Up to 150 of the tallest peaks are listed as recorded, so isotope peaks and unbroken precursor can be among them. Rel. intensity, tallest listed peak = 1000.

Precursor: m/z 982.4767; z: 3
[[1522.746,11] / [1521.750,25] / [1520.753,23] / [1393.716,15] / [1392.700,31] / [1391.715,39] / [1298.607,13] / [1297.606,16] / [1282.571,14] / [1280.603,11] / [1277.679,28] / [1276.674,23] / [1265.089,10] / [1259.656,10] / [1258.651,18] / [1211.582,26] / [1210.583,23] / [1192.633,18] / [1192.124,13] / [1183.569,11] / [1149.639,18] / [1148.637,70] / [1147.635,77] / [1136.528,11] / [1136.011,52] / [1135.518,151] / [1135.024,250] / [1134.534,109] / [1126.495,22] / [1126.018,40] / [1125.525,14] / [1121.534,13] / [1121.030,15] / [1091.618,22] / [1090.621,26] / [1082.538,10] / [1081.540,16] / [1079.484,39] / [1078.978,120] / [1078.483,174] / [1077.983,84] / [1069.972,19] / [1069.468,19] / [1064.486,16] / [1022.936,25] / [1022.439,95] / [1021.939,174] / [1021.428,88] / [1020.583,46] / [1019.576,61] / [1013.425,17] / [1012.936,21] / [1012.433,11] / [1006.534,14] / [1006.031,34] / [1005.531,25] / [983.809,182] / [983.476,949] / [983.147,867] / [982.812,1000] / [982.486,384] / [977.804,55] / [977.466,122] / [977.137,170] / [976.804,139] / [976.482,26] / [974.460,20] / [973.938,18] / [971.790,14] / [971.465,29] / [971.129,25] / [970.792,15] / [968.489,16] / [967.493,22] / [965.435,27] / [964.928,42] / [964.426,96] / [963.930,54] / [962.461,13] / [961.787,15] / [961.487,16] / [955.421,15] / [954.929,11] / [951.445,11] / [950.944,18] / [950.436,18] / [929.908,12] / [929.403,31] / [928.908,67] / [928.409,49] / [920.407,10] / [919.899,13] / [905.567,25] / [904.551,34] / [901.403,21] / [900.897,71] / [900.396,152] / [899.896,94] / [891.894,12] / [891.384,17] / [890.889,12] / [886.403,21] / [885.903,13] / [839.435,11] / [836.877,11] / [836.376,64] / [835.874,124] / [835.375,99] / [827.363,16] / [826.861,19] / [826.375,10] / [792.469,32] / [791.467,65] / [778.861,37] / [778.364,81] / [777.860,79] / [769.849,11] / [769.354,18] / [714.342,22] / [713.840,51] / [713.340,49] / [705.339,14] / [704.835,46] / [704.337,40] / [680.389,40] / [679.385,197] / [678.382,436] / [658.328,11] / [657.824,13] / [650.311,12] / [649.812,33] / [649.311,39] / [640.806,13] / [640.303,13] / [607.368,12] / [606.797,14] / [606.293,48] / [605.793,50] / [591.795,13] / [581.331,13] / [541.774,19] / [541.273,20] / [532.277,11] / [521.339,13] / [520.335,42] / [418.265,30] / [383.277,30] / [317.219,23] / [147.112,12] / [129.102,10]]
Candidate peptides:
1) RLIHSGSSENESQEDEGADLIPYTGLK: secure, 99%
PTMs: none
Mass error: +1.1 ppm
Share of listed intensity explained: 50%
Precursor neutral mass: 2944.408 Da
Order not fixed by the main ion series: R1-I3, G6-E9, G25-L26
Matched peaks: 129.102 -> y1-H2O, 147.112 -> y1, 317.219 -> y3, 383.277 -> b3, 418.265 -> y4, 520.335 -> b4, 521.339 -> b4 isotope, 532.277 -> int(PYTGL), 541.273 -> b10(2+), 541.774 -> b10(2+) isotope, 581.331 -> y5, 605.793 -> b11(2+), 606.293 -> b11(2+) isotope, 606.797 -> b11(2+) 2nd isotope, 607.368 -> b5, 640.303 -> b12-H2O(2+), 640.806 -> b12-H2O(2+) isotope, 649.311 -> b12(2+), 649.812 -> b12(2+) isotope, 650.311 -> b12(2+) 2nd isotope, 678.382 -> y6, 679.385 -> y6 isotope, 680.389 -> y6 2nd isotope, 704.337 -> b13-H2O(2+), 704.835 -> b13-NH3(2+), 705.339 -> b13-NH3(2+) isotope, 713.340 -> b13(2+), 713.840 -> b13(2+) isotope, 714.342 -> b13(2+) 2nd isotope, 769.354 -> b14-NH3(2+), 769.849 -> b14-NH3(2+) isotope, 777.860 -> b14(2+), 778.364 -> b14(2+) isotope, 778.861 -> b14(2+) 2nd isotope, 791.467 -> y7, 792.469 -> y7 isotope, 826.375 -> b15-H2O(2+), 826.861 -> b15-NH3(2+), 827.363 -> b15-NH3(2+) isotope, 835.375 -> b15(2+), 835.874 -> b15(2+) isotope, 836.376 -> b15(2+) 2nd isotope, 836.877 -> b15(2+) 3rd isotope, 890.889 -> b16-H2O(2+), 891.384 -> b16-NH3(2+), 899.896 -> b16(2+), 900.396 -> b16(2+) isotope, 900.897 -> b16(2+) 2nd isotope, 901.403 -> b16(2+) 3rd isotope, 904.551 -> y8, 919.899 -> b17-NH3(2+), 920.407 -> b17-NH3(2+) isotope, 928.409 -> b17(2+), 928.908 -> b17(2+) isotope, 929.403 -> b17(2+) 2nd isotope, 929.908 -> b17(2+) 3rd isotope, 954.929 -> b18-H2O(2+), 955.421 -> b18-NH3(2+), 963.930 -> b18(2+), 964.426 -> b18(2+) isotope, 964.928 -> b18(2+) 2nd isotope, 965.435 -> b18(2+) 3rd isotope, 967.493 -> b9, 968.489 -> b9 isotope, 976.482 -> p-H2O(3+), 976.804 -> p-NH3(3+), 977.137 -> p-NH3(3+) isotope, 977.466 -> p-NH3(3+) 2nd isotope, 977.804 -> p-NH3(3+) 3rd isotope, 1012.433 -> b19-H2O(2+), 1012.936 -> b19-NH3(2+), 1019.576 -> y9, 1020.583 -> y9 isotope, 1021.428 -> b19(2+), 1069.468 -> b20-NH3(2+), 1069.972 -> b20-NH3(2+) isotope, 1077.983 -> b20(2+), 1078.483 -> b20(2+) isotope, 1078.978 -> b20(2+) 2nd isotope, 1079.484 -> b20(2+) 3rd isotope, 1081.540 -> b10, 1082.538 -> b10 isotope, 1090.621 -> y10, 1091.618 -> y10 isotope, 1125.525 -> b21-H2O(2+), 1126.018 -> b21-NH3(2+), 1134.534 -> b21(2+), 1147.635 -> y11, 1148.637 -> y11 isotope, 1149.639 -> y11 2nd isotope, 1210.583 -> b11, 1211.582 -> b11 isotope, 1276.674 -> y12, 1277.679 -> y12 isotope, 1297.606 -> b12, 1298.607 -> b12 isotope, 1391.715 -> y13, 1520.753 -> y14, 1521.750 -> y14 isotope, 1522.746 -> y14 2nd isotope

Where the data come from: The sample: run type: standard. The fragments were produced by HCD. The peptides are synthetic standards.